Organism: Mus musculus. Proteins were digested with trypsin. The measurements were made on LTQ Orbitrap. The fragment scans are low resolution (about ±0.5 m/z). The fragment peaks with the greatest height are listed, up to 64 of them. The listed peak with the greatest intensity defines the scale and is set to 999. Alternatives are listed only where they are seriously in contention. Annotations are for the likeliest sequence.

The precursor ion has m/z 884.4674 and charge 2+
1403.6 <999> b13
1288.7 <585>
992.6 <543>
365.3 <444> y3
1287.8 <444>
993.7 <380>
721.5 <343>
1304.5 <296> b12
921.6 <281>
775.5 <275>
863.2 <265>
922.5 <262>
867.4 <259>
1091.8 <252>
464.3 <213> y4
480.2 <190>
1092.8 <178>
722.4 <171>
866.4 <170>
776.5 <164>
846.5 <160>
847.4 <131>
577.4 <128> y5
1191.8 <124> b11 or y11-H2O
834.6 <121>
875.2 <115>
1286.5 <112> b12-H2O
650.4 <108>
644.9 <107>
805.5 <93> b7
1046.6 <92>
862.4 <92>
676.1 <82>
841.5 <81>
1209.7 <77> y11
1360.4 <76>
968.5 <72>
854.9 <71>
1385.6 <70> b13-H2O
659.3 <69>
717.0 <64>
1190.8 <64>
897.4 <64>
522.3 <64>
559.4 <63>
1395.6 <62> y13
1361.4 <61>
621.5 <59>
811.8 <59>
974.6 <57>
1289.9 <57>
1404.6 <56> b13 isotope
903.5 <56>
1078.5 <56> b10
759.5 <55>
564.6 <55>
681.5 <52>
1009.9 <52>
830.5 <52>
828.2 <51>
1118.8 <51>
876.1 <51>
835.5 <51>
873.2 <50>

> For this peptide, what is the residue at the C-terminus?
Lysine, symbol K.

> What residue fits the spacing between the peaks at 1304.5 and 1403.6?
Gap of 99.1 observed, consistent with residue mass 99.1 for valine (V).

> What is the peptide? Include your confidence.
C[+57.0215]LVGEFVSDALLVPDK[+6.0201] [99%]

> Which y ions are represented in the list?
y3, y4, y5, y11 and y13.

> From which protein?
Amyloid-beta precursor protein (App, P12023), residues 117 to 132.